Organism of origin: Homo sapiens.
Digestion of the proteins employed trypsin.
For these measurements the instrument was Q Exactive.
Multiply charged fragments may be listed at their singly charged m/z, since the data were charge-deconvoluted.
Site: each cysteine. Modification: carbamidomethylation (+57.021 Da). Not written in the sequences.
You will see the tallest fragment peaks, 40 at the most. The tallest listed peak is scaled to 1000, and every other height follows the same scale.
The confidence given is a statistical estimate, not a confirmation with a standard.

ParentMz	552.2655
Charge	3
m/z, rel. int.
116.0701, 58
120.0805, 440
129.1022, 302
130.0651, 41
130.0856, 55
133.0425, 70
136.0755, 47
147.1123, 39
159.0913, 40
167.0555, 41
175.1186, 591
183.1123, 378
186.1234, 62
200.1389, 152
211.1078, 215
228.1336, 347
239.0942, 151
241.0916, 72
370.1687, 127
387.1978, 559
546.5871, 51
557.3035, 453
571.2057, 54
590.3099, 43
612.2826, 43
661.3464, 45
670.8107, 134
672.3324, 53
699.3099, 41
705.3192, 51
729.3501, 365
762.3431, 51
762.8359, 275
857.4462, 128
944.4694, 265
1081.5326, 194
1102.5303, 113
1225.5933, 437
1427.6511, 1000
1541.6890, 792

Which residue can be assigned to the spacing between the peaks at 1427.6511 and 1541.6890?
It works out to 114.0379, which fits asparagine (N) (residue mass 114.0429).

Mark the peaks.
[(175.1186, "y1"), (387.1978, "y3"), (557.3035, "y5"), (672.3324, "y6"), (729.3501, "y7"), (857.4462, "y8"), (944.4694, "y9"), (1081.5326, "y10"), (1225.5933, "y12"), (670.8107, "y13^2"), (1427.6511, "y14"), (1541.6890, "y15"), (228.1336, "b2"), (370.1687, "y3-NH3"), (705.3192, "y14-H2O^2"), (762.3431, "y15-H2O^2"), (762.8359, "y15-NH3^2"), (211.1078, "b2-NH3"), (200.1389, "a2"), (546.5871, "parent-NH3^3"), (186.1234, "int KG")]

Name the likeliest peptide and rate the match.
{"LNSDGSHSKGDGIPDR": 0.99}

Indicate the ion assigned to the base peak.
It is y14 at m/z 1427.6511: the last 14 residues (SDGSHSKGDGIPDR), charge 1+.